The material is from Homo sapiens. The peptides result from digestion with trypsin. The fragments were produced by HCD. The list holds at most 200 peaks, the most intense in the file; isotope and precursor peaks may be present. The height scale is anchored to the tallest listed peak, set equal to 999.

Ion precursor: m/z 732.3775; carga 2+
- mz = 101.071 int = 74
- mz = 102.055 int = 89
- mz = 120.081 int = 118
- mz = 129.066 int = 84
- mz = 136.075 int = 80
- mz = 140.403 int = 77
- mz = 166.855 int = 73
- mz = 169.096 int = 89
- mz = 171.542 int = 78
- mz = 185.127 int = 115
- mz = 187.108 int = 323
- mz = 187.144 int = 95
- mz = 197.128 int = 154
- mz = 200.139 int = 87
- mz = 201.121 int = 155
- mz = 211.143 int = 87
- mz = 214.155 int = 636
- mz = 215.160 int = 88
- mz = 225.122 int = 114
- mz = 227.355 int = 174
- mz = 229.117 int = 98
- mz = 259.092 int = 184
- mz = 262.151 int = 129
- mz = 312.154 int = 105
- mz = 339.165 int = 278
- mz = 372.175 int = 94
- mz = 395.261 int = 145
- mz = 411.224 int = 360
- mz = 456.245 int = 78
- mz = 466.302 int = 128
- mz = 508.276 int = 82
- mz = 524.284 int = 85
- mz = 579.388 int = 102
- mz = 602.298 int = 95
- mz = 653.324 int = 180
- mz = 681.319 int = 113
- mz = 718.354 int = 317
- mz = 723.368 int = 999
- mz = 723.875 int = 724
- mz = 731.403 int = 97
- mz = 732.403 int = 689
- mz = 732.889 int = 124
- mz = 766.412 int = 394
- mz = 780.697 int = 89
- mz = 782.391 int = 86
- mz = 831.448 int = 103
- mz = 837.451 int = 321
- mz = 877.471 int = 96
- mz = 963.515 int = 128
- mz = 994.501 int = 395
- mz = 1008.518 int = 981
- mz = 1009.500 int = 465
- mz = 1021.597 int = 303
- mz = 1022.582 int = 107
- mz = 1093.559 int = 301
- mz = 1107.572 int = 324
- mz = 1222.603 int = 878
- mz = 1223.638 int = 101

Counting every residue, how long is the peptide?
It contains 13 residues.

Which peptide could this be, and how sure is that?
QIN(deam)VGNALEYVSR 0.95

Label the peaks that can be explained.
262.151	y2
524.284	y4
653.324	y5
766.412	y6
837.451	y7
1008.518	y9
1107.572	y10
1222.603	y11
456.245	b4
225.122	b2-NH3
339.165	b3-H2O
681.319	b7-NH3
101.071	a1
214.155	a2
723.368	parent-H2O++
169.096	internal VS-H2O
185.127	internal AL
187.108	internal VS
201.121	internal IN(deam)-CO
229.117	internal IN(deam)
102.055	imm E
136.075	imm Y
215.160	a2 isotope
723.875	parent-H2O++ isotope